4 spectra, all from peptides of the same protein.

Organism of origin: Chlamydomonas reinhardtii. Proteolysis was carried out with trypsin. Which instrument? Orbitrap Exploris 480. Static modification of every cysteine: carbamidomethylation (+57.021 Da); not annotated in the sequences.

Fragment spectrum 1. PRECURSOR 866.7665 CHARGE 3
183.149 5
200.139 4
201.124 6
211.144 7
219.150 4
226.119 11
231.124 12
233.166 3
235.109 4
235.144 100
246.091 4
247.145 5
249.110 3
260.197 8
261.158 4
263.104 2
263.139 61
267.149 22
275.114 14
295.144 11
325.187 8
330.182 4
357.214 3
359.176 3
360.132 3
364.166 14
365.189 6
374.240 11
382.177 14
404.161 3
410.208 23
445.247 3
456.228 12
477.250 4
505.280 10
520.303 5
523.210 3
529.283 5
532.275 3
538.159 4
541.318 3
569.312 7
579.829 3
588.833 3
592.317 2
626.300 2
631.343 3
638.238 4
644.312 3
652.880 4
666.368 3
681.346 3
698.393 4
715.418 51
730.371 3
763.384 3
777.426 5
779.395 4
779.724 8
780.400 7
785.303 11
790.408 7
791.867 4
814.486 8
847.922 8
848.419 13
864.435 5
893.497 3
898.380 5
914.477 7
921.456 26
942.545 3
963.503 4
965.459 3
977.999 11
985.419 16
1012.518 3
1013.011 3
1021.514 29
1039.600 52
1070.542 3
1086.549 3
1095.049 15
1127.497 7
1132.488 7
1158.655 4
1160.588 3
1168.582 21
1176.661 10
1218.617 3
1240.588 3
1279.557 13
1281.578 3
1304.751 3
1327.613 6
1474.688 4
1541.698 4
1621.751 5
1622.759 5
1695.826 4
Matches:
* YVFFSIFDCDKHPQVPLMNIK (99%)
Assigned peaks: 260.197 y2 +IK | 374.240 y3 +N | 505.280 y4 +M | 715.418 y6 +PL | 814.486 y7 +V | 942.545 y8 +Q | 1039.600 y9 +P | 520.303 y9²⁺ | 1176.661 y10 +H | 588.833 y10²⁺ | 1304.751 y11 +K | 652.880 y11²⁺ | 790.408 y13²⁺ +CD | 847.922 y14²⁺ +D | 921.456 y15²⁺ +F | 977.999 y16²⁺ +I | 1021.514 y17²⁺ +S | 1095.049 y18²⁺ +F | 730.371 y18³⁺ | 1168.582 y19²⁺ +F | 779.395 y19³⁺ | 263.139 b2 +YV | 410.208 b3 +F | 644.312 b5 +FS | 357.214 y3-NH3 | 698.393 y6-NH3 | 1012.518 y17-H2O²⁺ | 1013.011 y17-NH3²⁺ | 626.300 b5-H2O | 1541.698 b12-H2O | 235.144 a2 | 183.149 int(PL-CO) | 201.124 int(SI) | 211.144 int(PL) | 219.150 int(VF-CO) | 226.119 int(PQ) | 233.166 int(IF-CO) | 235.109 int(FS) | 246.091 int(MN) | 247.145 int(VF) | 261.158 int(IF) | 263.104 int(FD) | 267.149 int(FF-CO) | 295.144 int(FF) | 325.187 int(PQV) | 359.176 int(LMN) | 364.166 int(FFS-H2O) | 382.177 int(FFS) | 404.161 int(CDK) | 456.228 int(PLMN) | 538.159 int(FDCD) | 569.312 int(PLMNI) | 666.368 int(PQVPLM) | 779.724 y19³⁺+i | 848.419 y14²⁺+i

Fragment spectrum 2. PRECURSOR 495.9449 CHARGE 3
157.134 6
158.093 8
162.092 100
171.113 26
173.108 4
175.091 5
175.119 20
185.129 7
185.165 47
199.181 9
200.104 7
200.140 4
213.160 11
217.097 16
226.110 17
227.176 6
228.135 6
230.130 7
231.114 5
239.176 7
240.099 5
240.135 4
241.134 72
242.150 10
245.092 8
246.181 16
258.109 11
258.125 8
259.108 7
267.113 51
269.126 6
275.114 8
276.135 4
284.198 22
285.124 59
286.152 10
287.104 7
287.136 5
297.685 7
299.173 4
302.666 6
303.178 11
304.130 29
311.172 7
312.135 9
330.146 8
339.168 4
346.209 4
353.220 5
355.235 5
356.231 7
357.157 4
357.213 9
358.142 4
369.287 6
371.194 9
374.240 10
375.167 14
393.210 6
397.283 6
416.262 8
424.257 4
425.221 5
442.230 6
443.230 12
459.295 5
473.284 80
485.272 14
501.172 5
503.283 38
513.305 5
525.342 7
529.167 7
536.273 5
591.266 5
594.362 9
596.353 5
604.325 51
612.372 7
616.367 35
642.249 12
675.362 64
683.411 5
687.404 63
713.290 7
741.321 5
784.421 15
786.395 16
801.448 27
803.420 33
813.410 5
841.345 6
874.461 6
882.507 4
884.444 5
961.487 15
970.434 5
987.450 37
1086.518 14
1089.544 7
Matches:
* VALIQSAQAMGIQR (99%)
Assigned peaks: 175.119 y1 +R | 303.178 y2 +Q | 416.262 y3 +I | 473.284 y4 +G | 604.325 y5 +M | 302.666 y5²⁺ | 675.362 y6 +A | 803.420 y7 +Q | 874.461 y8 +A | 961.487 y9 +S | 1089.544 y10 +Q | 171.113 b2 +VA | 284.198 b3 +L | 397.283 b4 +I | 525.342 b5 +Q | 612.372 b6 +S | 683.411 b7 +A | 882.507 b9 +QA | 158.093 y1-NH3 | 286.152 y2-NH3 | 786.395 y7-NH3 | 536.273 y10-H2O²⁺ | 594.362 b6-H2O | 369.287 a4 | 269.126 int(QSA-H2O) | 287.136 int(QSA) | 299.173 int(GIQ) | 355.235 int(LIQ)

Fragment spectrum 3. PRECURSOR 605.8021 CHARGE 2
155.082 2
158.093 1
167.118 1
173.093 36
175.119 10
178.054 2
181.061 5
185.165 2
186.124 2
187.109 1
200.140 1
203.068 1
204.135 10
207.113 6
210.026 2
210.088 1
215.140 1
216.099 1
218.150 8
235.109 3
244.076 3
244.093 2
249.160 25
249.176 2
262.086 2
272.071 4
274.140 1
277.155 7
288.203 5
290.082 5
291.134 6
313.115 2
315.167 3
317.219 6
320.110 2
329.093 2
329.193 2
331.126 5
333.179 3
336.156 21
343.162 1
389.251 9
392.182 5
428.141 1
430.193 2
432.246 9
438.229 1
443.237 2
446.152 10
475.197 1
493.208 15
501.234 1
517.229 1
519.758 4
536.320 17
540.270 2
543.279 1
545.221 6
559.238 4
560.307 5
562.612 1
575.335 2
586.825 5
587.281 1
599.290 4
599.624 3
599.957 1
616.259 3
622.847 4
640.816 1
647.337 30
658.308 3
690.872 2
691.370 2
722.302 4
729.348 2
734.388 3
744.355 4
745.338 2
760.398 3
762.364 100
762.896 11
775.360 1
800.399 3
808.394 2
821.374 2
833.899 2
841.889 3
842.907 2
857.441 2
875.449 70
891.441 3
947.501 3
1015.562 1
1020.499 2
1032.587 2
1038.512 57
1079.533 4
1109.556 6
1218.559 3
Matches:
* TAYLDSQDVAK (99%)
Assigned peaks: 218.150 y2 +AK | 317.219 y3 +V | 432.246 y4 +D | 560.307 y5 +Q | 647.337 y6 +S | 762.364 y7 +D | 875.449 y8 +L | 438.229 y8²⁺ | 1038.512 y9 +Y | 519.758 y9²⁺ | 1109.556 y10 +A | 173.093 b2 +TA | 336.156 b3 +Y | 200.140 y2-H2O | 543.279 y5-NH3 | 315.167 y6-H2O²⁺ | 744.355 y7-H2O | 745.338 y7-NH3 | 857.441 y8-H2O | 1020.499 y9-H2O | 155.082 b2-H2O | 203.068 int(DS) | 207.113 int(AY-CO) | 216.099 int(SQ) | 235.109 int(AY) | 244.093 int(QD) | 249.160 int(YL-CO) | 277.155 int(YL) | 313.115 int(DSQ-H2O) | 331.126 int(DSQ) | 343.162 int(QDV) | 392.182 int(YLD) | 430.193 int(SQDV) | 446.152 int(DSQD)

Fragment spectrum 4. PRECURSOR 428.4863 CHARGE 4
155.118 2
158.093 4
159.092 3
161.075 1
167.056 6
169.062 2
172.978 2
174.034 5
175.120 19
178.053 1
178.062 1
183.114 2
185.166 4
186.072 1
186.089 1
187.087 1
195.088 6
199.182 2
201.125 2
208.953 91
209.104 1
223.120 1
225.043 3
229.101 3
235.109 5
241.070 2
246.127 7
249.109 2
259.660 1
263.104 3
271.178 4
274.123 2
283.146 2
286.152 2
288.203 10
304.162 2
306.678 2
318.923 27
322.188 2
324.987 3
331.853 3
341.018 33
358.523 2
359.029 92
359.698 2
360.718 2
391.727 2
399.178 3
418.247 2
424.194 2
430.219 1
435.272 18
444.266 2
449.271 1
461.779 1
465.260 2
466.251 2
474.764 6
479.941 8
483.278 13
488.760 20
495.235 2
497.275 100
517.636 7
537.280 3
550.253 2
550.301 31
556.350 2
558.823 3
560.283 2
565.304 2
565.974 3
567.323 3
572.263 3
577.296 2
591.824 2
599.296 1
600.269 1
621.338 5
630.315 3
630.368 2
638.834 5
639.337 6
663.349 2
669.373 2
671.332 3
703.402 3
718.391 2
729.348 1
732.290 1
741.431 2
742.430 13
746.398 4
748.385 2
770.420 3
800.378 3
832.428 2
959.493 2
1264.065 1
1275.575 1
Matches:
* CLVRPRPNPADFLR (99%)
Assigned peaks: 175.120 y1 +R | 288.203 y2 +L | 435.272 y3 +F | 550.301 y4 +D | 621.338 y5 +A | 718.391 y6 +P | 359.698 y6²⁺ | 832.428 y7 +N | 591.824 y10²⁺ +PRP | 479.941 y12³⁺ +VR | 517.636 y13³⁺ +L | 274.123 b2 +CL | 391.727 b6²⁺ | 497.275 b8²⁺ +PN | 331.853 b8³⁺ | 638.834 b11²⁺ +PAD | 158.093 y1-NH3 | 271.178 y2-NH3 | 418.247 y3-NH3 | 488.760 b8-NH3²⁺ | 630.315 b11-NH3²⁺ | 246.127 a2 | 465.260 int(PRPN) | 639.337 b11²⁺+i

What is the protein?
NmrA-like domain-containing protein (CHLRE_02g142146v5, A8JDK2).

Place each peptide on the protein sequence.
CLVRPRPNPADFLR (82-95), VALIQSAQAMGIQR (143-156), YVFFSIFDCDKHPQVPLMNIK (157-177), TAYLDSQDVAK (226-236).

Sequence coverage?
Coverage = 60/372 residues = 16%.